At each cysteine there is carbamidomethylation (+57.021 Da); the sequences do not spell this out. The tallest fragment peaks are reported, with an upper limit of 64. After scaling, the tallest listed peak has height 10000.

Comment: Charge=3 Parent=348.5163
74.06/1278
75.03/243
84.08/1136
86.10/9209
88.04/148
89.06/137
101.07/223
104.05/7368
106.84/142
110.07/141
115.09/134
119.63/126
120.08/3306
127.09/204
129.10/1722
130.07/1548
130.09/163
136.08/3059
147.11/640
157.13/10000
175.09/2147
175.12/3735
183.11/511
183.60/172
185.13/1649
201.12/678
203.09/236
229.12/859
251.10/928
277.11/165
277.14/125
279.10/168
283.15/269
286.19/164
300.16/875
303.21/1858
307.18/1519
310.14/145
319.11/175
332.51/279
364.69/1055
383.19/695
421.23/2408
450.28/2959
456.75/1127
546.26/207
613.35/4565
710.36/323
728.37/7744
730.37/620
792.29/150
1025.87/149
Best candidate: MALDYFKR (secure)
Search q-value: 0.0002
Observed mass: 1042.527 Da
Residues whose order the peaks leave open: none
Explained peaks: {"84.08": "imm. K-NH3", "86.10": "imm. L/I", "88.04": "imm. D", "104.05": "imm. M", "120.08": "imm. F", "136.08": "imm. Y", "157.13": "int AL-CO", "175.09": "a2+", "175.12": "y1+", "185.13": "int AL", "201.12": "int LD-CO", "203.09": "b2+", "229.12": "int LD", "251.10": "int DY-CO", "279.10": "int DY", "286.19": "y2-NH3+", "300.16": "int ALD", "303.21": "y2+", "307.18": "y4++", "364.69": "y5++", "421.23": "y6++", "450.28": "y3+", "456.75": "y7++", "613.35": "y4+", "710.36": "y5-H2O+", "728.37": "y5+"}

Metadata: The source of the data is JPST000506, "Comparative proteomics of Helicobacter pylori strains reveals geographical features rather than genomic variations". Sample details: organism: Helicobacter pylori. Proteins were digested with trypsin.